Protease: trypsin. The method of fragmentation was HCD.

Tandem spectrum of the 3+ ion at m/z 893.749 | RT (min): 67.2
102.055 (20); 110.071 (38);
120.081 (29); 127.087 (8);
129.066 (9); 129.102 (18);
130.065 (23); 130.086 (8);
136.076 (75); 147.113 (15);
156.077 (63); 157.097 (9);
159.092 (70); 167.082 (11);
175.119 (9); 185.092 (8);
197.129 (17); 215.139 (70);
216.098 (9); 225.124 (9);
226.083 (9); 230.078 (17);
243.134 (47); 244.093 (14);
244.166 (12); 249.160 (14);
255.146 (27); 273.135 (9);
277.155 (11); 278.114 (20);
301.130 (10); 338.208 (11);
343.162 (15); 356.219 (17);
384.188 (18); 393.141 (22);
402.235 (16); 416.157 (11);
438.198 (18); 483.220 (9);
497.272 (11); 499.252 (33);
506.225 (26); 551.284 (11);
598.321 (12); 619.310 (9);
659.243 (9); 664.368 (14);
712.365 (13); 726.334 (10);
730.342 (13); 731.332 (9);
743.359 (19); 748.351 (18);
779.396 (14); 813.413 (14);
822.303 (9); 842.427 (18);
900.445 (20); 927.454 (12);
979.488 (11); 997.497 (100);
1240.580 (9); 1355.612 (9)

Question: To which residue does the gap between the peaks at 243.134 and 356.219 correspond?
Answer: A gap of 113.085 fits leucine or isoleucine (L/I), residue mass 113.084.

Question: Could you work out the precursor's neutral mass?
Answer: 2678.225 Da, where the mass equals 3 times (m/z − 1.00728).

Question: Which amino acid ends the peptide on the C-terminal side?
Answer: Histidine, symbol H.

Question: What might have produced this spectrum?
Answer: EILYNDIYNWDNEPSTNTLEVH (0.99)

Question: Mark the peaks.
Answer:
* 102.055 = a1
* 110.071 = imm(H)
* 136.076 = imm(Y)
* 156.077 = y1
* 157.097 = int. PS-CO
* 159.092 = imm(W)
* 167.082 = int. PS-H2O
* 185.092 = int. PS
* 215.139 = a2
* 216.098 = int. TN
* 225.124 = b2-H2O
* 226.083 = int. NE-H2O
* 230.078 = int. ND
* 243.134 = b2
* 244.093 = int. NE
* 249.160 = int. LY-CO
* 255.146 = y2
* 273.135 = int. NW-CO
* 277.155 = int. LY
* 278.114 = int. YN
* 301.130 = int. NW
* 338.208 = b3-H2O
* 343.162 = int. NDI
* 356.219 = b3
* 384.188 = y3
* 393.141 = int. YND
* 416.157 = int. NWD
* 497.272 = y4
* 499.252 = y9 2+
* 506.225 = int. LYND
* 598.321 = y5
* 712.365 = y6
* 730.342 = b6-H2O
* 731.332 = b6-NH3
* 748.351 = b6
* 813.413 = y7
* 900.445 = y8
* 979.488 = y9-H2O
* 997.497 = y9
* 1240.580 = y11
* 1355.612 = y12

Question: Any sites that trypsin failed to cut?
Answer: No.

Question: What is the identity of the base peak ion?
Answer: That peak, m/z 997.497, is y9: the last 9 residues (PSTNTLEVH), charge 1+.